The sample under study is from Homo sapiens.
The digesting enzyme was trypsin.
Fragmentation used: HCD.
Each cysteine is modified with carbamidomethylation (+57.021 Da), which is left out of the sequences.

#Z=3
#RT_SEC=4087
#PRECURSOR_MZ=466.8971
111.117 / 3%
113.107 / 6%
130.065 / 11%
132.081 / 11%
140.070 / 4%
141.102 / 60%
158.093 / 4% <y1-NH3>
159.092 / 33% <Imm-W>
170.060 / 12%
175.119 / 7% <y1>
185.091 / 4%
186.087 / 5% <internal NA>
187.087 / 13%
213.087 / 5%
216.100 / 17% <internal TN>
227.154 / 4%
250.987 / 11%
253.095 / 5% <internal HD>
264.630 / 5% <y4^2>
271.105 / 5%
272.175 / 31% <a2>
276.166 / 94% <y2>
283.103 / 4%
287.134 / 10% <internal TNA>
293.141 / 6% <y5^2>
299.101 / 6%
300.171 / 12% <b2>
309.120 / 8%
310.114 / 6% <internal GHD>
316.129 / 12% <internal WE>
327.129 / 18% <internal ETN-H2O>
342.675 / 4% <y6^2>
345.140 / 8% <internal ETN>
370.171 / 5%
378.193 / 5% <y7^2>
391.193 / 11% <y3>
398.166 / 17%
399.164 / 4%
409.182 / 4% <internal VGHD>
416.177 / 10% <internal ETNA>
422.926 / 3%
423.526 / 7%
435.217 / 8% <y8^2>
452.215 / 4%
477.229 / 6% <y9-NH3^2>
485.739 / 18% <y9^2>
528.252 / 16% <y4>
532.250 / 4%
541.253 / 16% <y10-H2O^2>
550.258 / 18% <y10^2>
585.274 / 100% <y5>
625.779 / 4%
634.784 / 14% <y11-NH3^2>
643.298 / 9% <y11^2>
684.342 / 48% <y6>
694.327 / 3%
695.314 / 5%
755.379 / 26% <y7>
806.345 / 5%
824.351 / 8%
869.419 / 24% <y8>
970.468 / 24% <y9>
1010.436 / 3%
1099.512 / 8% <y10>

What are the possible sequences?
IWETNAVGHDTR
Confidence: 0.99
Not ruled out: none found

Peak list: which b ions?
b2.

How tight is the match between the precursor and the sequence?
The calculated m/z equals 466.8969; accordingly, the error equals +0.5 ppm.

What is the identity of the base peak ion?
m/z 585.274 is assigned as y5, that is, the last 5 residues (GHDTR), charge 1+.

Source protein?
Parathyroid hormone 2 receptor (PTH2R, P49190), residues 344 to 355.